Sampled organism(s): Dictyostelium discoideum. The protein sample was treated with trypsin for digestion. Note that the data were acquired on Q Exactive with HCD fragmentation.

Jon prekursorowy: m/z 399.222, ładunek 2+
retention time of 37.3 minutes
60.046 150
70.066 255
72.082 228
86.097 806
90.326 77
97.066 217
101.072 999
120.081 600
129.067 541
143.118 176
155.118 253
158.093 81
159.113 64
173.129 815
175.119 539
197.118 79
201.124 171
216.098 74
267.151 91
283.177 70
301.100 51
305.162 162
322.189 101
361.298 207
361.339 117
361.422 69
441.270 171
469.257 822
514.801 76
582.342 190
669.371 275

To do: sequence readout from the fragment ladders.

Precursor m/z = 399.222, charge = 2+, neutral mass = 796.429 Da.

For the y series, read from the C-terminus and start from water plus a proton (19.018):
y1 175.119: +156.101 = R
y2 322.189: +147.070 = F
y3 469.257: +147.068 = F
y4 582.342: +113.085 = L/I
y5 669.371: +87.029 = S
Step from the last y ion to MH+: 128.07 = a gap that may be Q, or A + G (this step gives no order)

b series, reading in from the N-terminus, initial value a proton (1.007):
b? 129.067: +128.060 = a gap that may be Q, or A + G (this step gives no order)
b? 216.098: +87.031 = S

That gives <128.060>SLFFR; these steps do not settle the rest. Each L may be isoleucine.

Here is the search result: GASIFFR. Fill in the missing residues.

- GA: calculated 128.059, observed 128.060
Its calculated mass is 796.423 Da, and the precursor gives 796.429.

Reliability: confident
Peak assignments:
imm S: 60.046
imm L/I: 86.097
a2: 101.072
imm F: 120.081
b2: 129.067
y1-NH3: 158.093
internal SI-CO: 173.129
y1: 175.119
internal SI: 201.124
b3: 216.098
y2-NH3: 305.162
y2: 322.189
y3: 469.257
y4: 582.342
y5: 669.371